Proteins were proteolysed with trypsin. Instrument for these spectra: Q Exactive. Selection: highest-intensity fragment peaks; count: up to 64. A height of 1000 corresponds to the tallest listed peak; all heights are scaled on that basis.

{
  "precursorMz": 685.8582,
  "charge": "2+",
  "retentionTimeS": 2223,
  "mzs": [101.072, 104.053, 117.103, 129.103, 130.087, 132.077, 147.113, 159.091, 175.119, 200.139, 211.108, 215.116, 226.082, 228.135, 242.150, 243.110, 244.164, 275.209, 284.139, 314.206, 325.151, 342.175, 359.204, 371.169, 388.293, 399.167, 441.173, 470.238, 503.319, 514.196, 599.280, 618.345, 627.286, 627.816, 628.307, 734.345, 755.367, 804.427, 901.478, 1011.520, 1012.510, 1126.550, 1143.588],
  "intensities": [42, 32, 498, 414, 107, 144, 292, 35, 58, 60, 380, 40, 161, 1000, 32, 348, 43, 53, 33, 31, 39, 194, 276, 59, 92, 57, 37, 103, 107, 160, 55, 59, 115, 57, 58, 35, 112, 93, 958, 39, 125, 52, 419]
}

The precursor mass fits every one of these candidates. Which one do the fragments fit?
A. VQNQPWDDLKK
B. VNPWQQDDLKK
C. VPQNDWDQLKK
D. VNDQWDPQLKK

A
For the b and y ions, the match counts are 11 for A, 5 for B, 3 for C and 3 for D.

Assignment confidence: 99%
Fragment matches: {"immonium Q": 101.072, "y1-H2O": 129.103, "y1-NH3": 130.087, "y1": 147.113, "immonium W": 159.091, "a2": 200.139, "b2-NH3": 211.108, "internal-QN-CO": 215.116, "b2": 228.135, "internal-QN": 243.110, "y2": 275.209, "internal-PW": 284.139, "b3-NH3": 325.151, "b3": 342.175, "internal-QNQ": 371.169, "y3": 388.293, "internal-PWD": 399.167, "b4": 470.238, "y4": 503.319, "internal-PWDD": 514.196, "y5": 618.345, "y10-NH3 2+": 627.816, "y6": 804.427, "y7": 901.478, "y8-H2O": 1011.520, "y8-NH3": 1012.510, "y9-NH3": 1126.550, "y9": 1143.588}